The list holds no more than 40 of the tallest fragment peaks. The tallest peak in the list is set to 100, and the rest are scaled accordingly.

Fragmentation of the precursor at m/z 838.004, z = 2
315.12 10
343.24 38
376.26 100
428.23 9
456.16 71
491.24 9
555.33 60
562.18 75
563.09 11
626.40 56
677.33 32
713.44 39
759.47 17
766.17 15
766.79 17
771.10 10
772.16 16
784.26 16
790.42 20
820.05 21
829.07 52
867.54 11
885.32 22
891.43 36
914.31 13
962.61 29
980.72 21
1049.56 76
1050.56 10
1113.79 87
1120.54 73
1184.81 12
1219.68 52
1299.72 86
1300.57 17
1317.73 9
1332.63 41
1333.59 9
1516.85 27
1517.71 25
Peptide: (tmt)-LIVASATLDADK(tmt)
Confidence in the match: 99%
Formula: C69[13C]8H133N15[15N]2O23; Monoisotopic mass: 1673.9969 Da; Matched intensity: 78%; Cleavages seen: 11 of 11; Measured neutral mass: 1673.993 Da
Explained peaks:
315.12  a1
343.24  b1
376.26  y1
428.23  a2
456.16  b2
491.24  y2
555.33  b3
562.18  y3
563.09  y3 isotope
626.40  b4
677.33  y4
713.44  b5
790.42  y5
829.07  precursor-H2O^2
867.54  b7-H2O
891.43  y6
962.61  y7
980.72  b8-H2O
1049.56  y8
1050.56  y8 isotope
1120.54  y9
1184.81  b10
1219.68  y10
1299.72  b11
1300.57  b11 isotope
1332.63  y11
1333.59  y11 isotope

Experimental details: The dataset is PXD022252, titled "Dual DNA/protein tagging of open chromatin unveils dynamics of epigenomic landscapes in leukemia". This one is from Homo sapiens. Biotin-labelled nuclear lysates enriched on streptavidin beads, on-bead LysC/trypsin digestion, TMT labelling, pooling, basic reversed-phase fractionation into 24 fractions; nanoLC on Accucore C18, Orbitrap Fusion with SPS-MS3 TMT quantification. Conditions of this sample: material: nuclear lysate; extract: streptavidin enrichment of biotin-tagged chromatin proteins. Digestion protease: trypsin. Recorded with CID fragmentation (instrument: LTQ Orbitrap). Low-resolution MS/MS; allow 0.5 m/z on fragment masses.